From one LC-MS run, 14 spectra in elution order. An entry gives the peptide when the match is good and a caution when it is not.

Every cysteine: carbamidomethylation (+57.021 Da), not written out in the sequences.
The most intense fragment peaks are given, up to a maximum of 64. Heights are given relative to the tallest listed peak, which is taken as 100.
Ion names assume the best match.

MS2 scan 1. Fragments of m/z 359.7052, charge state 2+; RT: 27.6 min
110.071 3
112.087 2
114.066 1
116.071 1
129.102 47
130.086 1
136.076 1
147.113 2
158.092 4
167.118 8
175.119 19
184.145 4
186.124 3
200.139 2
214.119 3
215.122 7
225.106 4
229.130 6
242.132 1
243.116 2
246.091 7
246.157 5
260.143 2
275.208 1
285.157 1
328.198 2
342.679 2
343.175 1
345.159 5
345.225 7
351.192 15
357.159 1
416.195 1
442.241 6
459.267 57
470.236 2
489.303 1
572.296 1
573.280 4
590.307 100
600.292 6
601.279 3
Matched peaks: nothing assigned
Leading candidate: no peptide assigned

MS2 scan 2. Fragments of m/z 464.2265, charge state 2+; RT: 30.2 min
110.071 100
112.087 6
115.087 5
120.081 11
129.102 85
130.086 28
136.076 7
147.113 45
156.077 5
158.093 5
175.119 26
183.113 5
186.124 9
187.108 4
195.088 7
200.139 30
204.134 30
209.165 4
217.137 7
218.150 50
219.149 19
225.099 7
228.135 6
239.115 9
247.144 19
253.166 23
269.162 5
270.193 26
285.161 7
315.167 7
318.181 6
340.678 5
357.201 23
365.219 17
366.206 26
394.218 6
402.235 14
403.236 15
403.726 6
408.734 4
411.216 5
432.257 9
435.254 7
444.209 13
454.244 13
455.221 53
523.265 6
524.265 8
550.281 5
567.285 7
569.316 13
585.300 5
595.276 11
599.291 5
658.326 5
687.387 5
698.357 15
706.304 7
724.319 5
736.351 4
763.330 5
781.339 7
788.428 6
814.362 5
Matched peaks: nothing assigned
Leading candidate: unidentified

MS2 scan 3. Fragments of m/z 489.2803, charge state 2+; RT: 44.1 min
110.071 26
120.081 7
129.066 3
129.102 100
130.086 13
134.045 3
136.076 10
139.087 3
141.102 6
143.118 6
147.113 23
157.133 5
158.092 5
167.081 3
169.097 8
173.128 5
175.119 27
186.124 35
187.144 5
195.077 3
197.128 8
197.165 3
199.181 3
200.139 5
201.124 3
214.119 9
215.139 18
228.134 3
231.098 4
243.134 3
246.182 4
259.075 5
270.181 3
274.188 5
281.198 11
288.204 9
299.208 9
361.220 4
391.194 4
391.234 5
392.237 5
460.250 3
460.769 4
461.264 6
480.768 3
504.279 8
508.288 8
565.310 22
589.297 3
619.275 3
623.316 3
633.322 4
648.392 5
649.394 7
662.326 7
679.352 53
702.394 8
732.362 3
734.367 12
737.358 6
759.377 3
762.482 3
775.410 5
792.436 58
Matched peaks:
  175.119 y1 +R
  274.188 y2 +V
  361.220 y3 +S
  508.288 y4 +F
  565.310 y5 +G
  679.352 y6 +N
  792.436 y7 +L
  460.769 y8++ +K
  186.124 b2 +GK
  299.208 b3 +L
  158.092 y1-NH3
  662.326 y6-NH3
  775.410 y7-NH3
  169.097 b2-NH3
  281.198 b3-H2O
  480.768 precursor-NH3++
  200.139 int(LN-CO)
  228.134 int(LN)
  391.194 int(GFSV)
  120.081 immonium F
Leading candidate: GKLNGFSVR (confidence 0.99)
Calculated monoisotopic mass: 976.5454 Da | Cleavages seen: 8 of 8 | Stretches of unproven order: none

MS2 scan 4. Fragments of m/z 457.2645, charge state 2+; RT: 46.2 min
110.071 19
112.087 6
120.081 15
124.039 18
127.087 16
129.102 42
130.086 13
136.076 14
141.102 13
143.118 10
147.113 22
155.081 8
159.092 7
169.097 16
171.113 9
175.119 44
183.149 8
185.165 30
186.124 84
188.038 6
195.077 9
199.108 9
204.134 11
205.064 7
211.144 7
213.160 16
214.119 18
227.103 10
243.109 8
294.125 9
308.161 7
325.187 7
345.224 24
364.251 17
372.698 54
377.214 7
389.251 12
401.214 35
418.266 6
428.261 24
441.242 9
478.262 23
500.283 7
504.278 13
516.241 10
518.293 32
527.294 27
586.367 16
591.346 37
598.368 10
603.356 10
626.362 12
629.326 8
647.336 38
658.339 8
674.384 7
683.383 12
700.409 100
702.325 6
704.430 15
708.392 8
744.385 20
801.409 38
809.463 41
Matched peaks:
  175.119 y1 +R
  345.224 y3 +GI
  586.367 y5 +QL
  700.409 y6 +N
  214.119 b2 +NV
  683.383 y6-NH3
  186.124 a2
  112.087 immonium R-NH3
Leading candidate: NVNQLGIR (confidence 0.50)

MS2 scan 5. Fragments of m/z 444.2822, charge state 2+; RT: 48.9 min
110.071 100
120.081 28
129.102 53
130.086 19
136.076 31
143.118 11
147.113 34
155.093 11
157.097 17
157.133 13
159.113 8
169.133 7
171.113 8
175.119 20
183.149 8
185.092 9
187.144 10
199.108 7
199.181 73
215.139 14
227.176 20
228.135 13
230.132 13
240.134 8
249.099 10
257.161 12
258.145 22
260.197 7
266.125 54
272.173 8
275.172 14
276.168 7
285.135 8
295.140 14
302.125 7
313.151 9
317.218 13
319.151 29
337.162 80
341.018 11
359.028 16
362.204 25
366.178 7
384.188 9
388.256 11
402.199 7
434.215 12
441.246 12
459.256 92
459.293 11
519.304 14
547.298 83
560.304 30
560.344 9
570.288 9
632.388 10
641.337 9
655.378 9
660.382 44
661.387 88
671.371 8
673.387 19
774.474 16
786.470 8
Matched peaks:
  147.113 y1 +K
  260.197 y2 +I
  317.218 y3 +G
  388.256 y4 +A
  459.293 y5 +A
  560.344 y6 +T
  661.387 y7 +T
  774.474 y8 +L
  227.176 b2 +LL
  129.102 y1-H2O
  130.086 y1-NH3
  199.181 a2
Leading candidate: LLTTAAGIK (confidence 0.99)
Calculated monoisotopic mass: 886.5488 Da | Cleavages seen: 8 of 8 | Stretches of unproven order: none
Probably mixed in: HQAPILLTPSQK [z=3] - b2 266.125, y2 275.172, b3 337.162, y3 362.204, b4 434.215, y4 459.256, b5 547.298, y5 560.304, b6 660.382, y6 673.387, y7 786.470

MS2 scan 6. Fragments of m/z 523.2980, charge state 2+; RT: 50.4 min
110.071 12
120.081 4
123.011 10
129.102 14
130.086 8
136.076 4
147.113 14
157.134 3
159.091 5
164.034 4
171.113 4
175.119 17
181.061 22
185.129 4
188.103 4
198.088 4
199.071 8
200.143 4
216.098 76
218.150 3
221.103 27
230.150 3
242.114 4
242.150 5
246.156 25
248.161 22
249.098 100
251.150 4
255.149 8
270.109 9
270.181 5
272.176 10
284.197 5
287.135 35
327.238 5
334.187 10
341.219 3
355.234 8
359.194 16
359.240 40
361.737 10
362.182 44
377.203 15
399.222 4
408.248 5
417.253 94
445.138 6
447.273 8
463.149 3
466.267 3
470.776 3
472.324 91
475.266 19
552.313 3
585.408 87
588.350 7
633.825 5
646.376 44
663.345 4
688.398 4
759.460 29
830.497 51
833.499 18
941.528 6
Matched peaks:
  147.113 y1 +K
  248.161 y2 +T
  377.203 y3 +E
  646.376 y6 +GLV
  759.460 y7 +L
  830.497 y8 +A
  216.098 b2 +SQ
  287.135 b3 +A
  129.102 y1-H2O
  130.086 y1-NH3
  230.150 y2-H2O
  359.194 y3-H2O
  941.528 y9-NH3
  470.776 y9-H2O++
  198.088 b2-H2O
  199.071 b2-NH3
  270.109 b3-NH3
  552.313 b6-H2O
  188.103 a2
  242.150 int(ALG)
  270.181 int(GLV)
  284.197 int(LGL)
  355.234 int(ALGL)
  399.222 int(GLVE)
Leading candidate: SQALGLVETK (confidence 0.95)
Calculated monoisotopic mass: 1044.5815 Da | Cleavages seen: 6 of 9 | Stretches of unproven order: S1-Q2, G5-V7

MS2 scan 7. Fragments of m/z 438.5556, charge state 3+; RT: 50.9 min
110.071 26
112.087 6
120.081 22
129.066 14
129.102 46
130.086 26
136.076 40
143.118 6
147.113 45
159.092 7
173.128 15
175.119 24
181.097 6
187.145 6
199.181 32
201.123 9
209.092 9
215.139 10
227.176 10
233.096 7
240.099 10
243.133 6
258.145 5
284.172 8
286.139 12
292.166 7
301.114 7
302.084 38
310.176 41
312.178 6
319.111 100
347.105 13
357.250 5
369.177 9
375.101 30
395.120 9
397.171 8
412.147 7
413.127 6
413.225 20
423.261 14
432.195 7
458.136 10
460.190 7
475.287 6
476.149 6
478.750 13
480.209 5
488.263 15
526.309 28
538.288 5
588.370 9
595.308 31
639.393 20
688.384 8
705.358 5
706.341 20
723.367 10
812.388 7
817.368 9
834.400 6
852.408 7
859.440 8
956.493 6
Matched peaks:
  175.119 y1 +R
  312.178 y2 +H
  413.225 y3 +T
  526.309 y4 +I
  639.393 y5 +I
  233.096 a2
  110.071 immonium H
  112.087 immonium R-NH3
Leading candidate: MEEDGLIITHR (confidence 0.85)
Calculated monoisotopic mass: 1312.6445 Da | Cleavages seen: 5 of 10 | Stretches of unproven order: M1-L6

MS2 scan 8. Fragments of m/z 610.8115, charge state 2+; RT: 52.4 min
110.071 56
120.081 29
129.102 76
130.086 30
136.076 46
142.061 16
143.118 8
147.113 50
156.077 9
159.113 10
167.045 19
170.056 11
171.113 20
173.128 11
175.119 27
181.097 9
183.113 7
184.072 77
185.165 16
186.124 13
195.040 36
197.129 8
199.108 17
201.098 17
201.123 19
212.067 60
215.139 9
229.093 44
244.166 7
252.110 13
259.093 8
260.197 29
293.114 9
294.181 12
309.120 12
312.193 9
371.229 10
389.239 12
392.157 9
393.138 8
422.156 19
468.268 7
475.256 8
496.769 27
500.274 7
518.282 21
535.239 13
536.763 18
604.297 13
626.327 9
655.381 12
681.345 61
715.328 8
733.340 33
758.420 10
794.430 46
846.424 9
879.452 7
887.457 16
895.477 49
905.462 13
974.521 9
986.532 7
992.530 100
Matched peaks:
  147.113 y1 +K
  260.197 y2 +I
  389.239 y3 +E
  518.282 y4 +E
  681.345 y5 +Y
  794.430 y6 +L
  895.477 y7 +T
  992.530 y8 +P
  496.769 y8++
  229.093 b2 +NN
  129.102 y1-H2O
  130.086 y1-NH3
  371.229 y3-H2O
  500.274 y4-H2O
  974.521 y8-H2O
  212.067 b2-NH3
  309.120 b3-NH3
  201.098 a2
  171.113 int(PT-CO)
  181.097 int(PT-H2O)
  197.129 int(TL-H2O)
  199.108 int(PT)
  215.139 int(TL)
  259.093 int(EE)
  293.114 int(YE)
  294.181 int(PTL-H2O)
  312.193 int(PTL)
  422.156 int(YEE)
  475.256 int(PTLY)
  535.239 int(LYEE)
  604.297 int(PTLYE)
  733.340 int(PTLYEE)
  136.076 immonium Y
Leading candidate: NNPTLYEEIK (confidence 0.99)
Calculated monoisotopic mass: 1219.6085 Da | Cleavages seen: 8 of 9 | Stretches of unproven order: none

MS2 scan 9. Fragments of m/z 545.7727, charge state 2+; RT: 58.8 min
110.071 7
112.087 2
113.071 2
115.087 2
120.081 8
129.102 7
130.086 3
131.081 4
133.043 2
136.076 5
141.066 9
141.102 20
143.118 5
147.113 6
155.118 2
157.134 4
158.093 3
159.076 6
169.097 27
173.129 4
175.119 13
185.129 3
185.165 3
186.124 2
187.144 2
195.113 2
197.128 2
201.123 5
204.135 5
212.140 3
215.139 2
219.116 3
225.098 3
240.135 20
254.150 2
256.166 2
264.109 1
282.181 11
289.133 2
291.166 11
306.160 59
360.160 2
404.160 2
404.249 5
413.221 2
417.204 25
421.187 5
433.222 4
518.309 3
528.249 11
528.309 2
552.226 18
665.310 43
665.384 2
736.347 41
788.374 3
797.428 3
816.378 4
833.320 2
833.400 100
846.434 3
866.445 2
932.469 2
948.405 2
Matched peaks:
  175.119 y1 +R
  306.160 y2 +M
  421.187 y3 +D
  552.226 y4 +M
  665.310 y5 +L
  736.347 y6 +A
  833.400 y7 +P
  417.204 y7++
  932.469 y8 +V
  159.076 b2 +GT
  158.093 y1-NH3
  289.133 y2-NH3
  404.160 y3-NH3
  360.160 y6-NH3++
  816.378 y7-NH3
  141.066 b2-H2O
  240.135 b3-H2O
  131.081 a2
  141.102 int(PA-CO)
  157.134 int(AL-CO)
  169.097 int(PA)
  173.129 int(TV-CO)
  185.129 int(AL)
  197.128 int(VP)
  201.123 int(TV)
  282.181 int(PAL)
  413.221 int(PALM)
  528.249 int(PALMD)
  112.087 immonium R-NH3
Leading candidate: GTVPALMDMR (confidence 0.99)
Calculated monoisotopic mass: 1089.5311 Da | Cleavages seen: 8 of 9 | Stretches of unproven order: G1-T2

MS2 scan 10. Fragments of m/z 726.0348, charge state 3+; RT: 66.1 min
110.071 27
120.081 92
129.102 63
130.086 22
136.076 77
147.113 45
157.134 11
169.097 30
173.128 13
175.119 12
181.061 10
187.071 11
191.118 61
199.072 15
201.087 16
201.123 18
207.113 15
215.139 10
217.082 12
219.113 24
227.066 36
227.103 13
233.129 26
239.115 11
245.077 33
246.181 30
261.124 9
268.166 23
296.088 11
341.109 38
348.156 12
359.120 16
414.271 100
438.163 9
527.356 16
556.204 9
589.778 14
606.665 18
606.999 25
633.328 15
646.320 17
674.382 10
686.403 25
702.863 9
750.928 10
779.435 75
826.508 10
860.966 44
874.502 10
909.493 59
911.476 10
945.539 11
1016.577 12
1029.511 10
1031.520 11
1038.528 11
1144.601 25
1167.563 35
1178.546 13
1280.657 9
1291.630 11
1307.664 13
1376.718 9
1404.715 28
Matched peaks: nothing assigned
Leading candidate: no peptide assigned

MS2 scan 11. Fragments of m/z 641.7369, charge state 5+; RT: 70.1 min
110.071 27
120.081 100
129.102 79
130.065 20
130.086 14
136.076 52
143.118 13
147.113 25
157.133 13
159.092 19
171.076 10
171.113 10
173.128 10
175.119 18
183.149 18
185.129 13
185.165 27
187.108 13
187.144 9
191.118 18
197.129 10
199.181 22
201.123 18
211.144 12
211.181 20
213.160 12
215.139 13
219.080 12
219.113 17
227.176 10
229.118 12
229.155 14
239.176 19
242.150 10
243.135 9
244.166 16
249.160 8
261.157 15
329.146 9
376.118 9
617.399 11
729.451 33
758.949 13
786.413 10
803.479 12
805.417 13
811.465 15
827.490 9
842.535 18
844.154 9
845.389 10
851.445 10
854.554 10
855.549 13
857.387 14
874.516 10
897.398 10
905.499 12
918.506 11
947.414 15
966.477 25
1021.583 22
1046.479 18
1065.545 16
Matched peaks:
  147.113 y1 +K
  617.399 y6
  803.479 y7 +W
  874.516 y8 +A
  1021.583 y9 +F
  758.949 y14++
  129.102 y1-H2O
  130.086 y1-NH3
  242.150 int(GAL)
  110.071 immonium H
  120.081 immonium F
  136.076 immonium Y
  159.092 immonium W
Leading candidate: HYYQHLKGEETSTNPIATIFAWTGALKK (confidence 0.60)

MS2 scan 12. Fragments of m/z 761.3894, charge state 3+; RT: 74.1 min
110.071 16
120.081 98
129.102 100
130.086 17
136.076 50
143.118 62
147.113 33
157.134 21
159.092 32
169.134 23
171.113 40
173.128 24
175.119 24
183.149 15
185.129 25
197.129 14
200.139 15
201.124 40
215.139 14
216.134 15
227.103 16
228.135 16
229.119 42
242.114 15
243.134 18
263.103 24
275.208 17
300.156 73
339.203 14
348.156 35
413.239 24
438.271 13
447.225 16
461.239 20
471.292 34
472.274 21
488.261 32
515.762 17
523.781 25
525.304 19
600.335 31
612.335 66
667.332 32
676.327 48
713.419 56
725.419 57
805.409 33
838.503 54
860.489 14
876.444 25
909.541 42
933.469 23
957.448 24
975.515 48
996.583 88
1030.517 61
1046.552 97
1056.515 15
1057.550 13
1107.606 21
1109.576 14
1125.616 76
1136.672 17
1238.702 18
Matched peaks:
  175.119 y1 +R
  676.327 y5
  876.444 y7 +SL
  933.469 y8 +G
  1030.517 y9 +P
  515.762 y9++
  197.129 b2 +VP
  957.448 b8
  1056.515 b9 +V
  169.134 a2
Leading candidate: VPMICLNEVPVPGSLPMCIR (confidence 0.90)
Calculated monoisotopic mass: 2281.1455 Da | Cleavages seen: 8 of 19 | Stretches of unproven order: V1-P2, M3-E8, P10-V11, S14-L15, P16-I19

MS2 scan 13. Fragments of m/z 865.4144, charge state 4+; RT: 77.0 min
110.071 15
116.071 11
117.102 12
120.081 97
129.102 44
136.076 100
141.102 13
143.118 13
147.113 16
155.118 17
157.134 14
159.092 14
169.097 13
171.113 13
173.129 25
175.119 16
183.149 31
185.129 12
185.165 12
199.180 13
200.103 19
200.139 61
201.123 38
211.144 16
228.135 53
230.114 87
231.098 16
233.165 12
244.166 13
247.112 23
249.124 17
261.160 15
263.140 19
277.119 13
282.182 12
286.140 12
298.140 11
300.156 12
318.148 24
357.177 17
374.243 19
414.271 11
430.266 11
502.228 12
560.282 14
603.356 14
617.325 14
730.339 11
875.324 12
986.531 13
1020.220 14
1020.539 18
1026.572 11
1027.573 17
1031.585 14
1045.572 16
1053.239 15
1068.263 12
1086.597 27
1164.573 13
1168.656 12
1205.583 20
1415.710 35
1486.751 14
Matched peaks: nothing assigned
Leading candidate: unidentified

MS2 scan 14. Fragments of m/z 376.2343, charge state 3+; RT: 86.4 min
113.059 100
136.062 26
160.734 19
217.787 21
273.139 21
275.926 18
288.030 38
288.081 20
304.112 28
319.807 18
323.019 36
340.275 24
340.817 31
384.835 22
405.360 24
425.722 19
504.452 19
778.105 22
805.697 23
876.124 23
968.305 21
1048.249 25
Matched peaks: nothing assigned
Leading candidate: not identified

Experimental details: The peptides result from digestion with trypsin. Fragmentation was carried out by HCD, with Orbitrap Exploris 480 as the instrument.